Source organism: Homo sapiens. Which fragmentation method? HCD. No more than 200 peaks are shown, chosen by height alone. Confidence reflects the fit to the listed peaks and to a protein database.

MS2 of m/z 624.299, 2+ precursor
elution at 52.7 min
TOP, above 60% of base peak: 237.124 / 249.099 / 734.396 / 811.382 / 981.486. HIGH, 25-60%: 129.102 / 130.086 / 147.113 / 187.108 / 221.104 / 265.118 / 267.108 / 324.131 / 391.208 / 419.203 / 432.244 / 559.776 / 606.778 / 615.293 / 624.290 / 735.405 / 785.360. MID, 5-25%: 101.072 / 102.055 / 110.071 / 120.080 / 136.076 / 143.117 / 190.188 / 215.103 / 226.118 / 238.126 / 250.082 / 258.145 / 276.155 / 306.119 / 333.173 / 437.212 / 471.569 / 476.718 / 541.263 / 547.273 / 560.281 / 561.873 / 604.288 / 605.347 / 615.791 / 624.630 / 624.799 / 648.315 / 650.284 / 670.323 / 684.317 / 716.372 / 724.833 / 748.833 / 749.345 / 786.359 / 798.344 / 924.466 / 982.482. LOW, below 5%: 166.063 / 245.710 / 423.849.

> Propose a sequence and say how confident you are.
EHGIYTDVGEK, probability 0.99

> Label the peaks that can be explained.
a1+	102.055
imm. H	110.071
y1-H2O+	129.102
y1-NH3+	130.086
imm. Y	136.076
y1+	147.113
internal DV-CO	187.108
internal DV	215.103
internal YT-CO	237.124
internal YT-CO iso1	238.126
b2-H2O+	249.099
y2-H2O+	258.145
internal YT	265.118
b2+	267.108
y2+	276.155
b3-H2O+	306.119
b3+	324.131
y3+	333.173
b4-H2O+	419.203
y4+	432.244
b4+	437.212
y5+	547.273
y10++	559.776
y10++ iso1	560.281
precursor-H2O++	615.293
precursor-H2O++ iso1	615.791
y6+	648.315
b7-H2O+	798.344
y7+	811.382
y8+	924.466
y9+	981.486
y9+ iso1	982.482

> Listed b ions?
b2, b3 and b4.

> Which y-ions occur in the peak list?
y1, y2, y3, y4, y5, y6, y7, y8, y9 and y10.